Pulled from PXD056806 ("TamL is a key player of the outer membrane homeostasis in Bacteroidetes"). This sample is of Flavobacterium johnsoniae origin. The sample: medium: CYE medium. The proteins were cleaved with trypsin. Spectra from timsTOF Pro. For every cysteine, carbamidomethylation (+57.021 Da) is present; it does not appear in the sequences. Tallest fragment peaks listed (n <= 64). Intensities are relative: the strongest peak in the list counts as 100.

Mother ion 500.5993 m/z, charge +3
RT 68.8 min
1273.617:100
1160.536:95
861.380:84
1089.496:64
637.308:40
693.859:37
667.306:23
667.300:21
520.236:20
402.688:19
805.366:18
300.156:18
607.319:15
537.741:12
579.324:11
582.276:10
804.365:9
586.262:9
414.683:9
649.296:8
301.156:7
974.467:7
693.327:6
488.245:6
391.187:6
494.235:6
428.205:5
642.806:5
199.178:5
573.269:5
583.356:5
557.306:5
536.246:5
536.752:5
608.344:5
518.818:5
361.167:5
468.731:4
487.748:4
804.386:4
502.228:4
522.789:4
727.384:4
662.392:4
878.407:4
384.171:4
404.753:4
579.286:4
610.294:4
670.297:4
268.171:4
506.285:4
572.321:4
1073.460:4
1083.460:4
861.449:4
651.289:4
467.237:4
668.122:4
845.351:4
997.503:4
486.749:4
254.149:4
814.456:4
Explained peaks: 391.187 (y3+); 520.236 (y4+); 667.306 (y5+); 804.365 (y6+); 402.688 (y6++); 861.380 (y7+); 974.467 (y8+); 1089.496 (y9+); 1160.536 (y10+); 1273.617 (y11+); 637.308 (y11++); 693.859 (y12++); 502.228 (y4-H2O+); 649.296 (y5-H2O+); 536.246 (y9-H2O++); 199.178 (a2+); 300.156 (internal LAD); 536.752 (y9-H2O++ isotope)
Possible peptides: {"LLLADIGHFESER": "99%"}
PTMs: none | Monoisotopic mass: 1498.7780 Da | Precursor error: -1.3 ppm | Cleavages seen: 10 of 12 | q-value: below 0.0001 | Observed mass: 1498.776 Da